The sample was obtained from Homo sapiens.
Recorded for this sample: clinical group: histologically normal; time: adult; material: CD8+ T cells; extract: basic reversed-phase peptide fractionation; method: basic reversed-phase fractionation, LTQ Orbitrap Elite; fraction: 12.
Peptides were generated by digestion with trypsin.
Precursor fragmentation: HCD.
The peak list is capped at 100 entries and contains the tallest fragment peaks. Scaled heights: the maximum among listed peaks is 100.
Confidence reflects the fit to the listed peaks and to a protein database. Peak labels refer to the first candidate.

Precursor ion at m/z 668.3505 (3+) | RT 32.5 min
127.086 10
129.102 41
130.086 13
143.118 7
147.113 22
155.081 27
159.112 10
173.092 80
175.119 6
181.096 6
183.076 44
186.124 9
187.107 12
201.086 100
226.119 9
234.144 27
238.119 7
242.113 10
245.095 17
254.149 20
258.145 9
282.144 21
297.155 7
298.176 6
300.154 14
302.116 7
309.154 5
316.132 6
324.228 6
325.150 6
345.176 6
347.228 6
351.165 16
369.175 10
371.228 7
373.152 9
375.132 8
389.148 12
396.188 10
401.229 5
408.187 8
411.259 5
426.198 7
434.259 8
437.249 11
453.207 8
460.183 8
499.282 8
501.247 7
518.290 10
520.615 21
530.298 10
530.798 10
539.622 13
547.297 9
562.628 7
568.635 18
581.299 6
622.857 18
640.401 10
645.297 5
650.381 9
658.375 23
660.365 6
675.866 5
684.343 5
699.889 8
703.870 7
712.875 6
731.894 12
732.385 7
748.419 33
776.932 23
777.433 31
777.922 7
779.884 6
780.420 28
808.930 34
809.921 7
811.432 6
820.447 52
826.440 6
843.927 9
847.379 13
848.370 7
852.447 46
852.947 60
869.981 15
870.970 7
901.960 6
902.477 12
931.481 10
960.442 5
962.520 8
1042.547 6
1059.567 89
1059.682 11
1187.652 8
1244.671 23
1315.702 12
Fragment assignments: y1 147.113; y2 234.144; y3 347.228; y4 434.259; y9++ 530.298; y11++ 622.857; y12++ 658.375; y13++ 731.894; y14++ 780.420; y15++ 808.930; y16++ 852.447; y16+++ 568.635; b2 201.086; b3 300.154; y1-H2O 129.102; y1-NH3 130.086; y13-CH4SO++ 699.889; y14-CH4SO++ 748.419; y15-CH4SO++ 776.932; y16-CH4SO++ 820.447; y16-NH3++ 843.927; b2-H2O 183.076; b3-H2O 282.144; b4-H2O 369.175; b5-H2O 426.198; a2 173.092; internal-SGP 242.113; internal-AVS 258.145; internal-GPM(ox) 302.116; internal-PM(ox)A 316.132; internal-GPM(ox)A 373.152; internal-SGPM(ox) 389.148; internal-PFR 401.229; internal-PM(ox)AGK 501.247; y9++ isotope 530.798; y15-CH4SO++ isotope 777.433; y16++ isotope 852.947
Candidate peptides:
1. EAVSGPM(ox)AGKPFRPQSLSK (99%)
Elemental formula: C87H143N25O27S
Calculated mass: 2002.0306 Da
Precursor mass error: -0.5 ppm
Matched intensity: 57%
Protein match: Uncharacterized protein FLJ45252 (Q6ZSR9)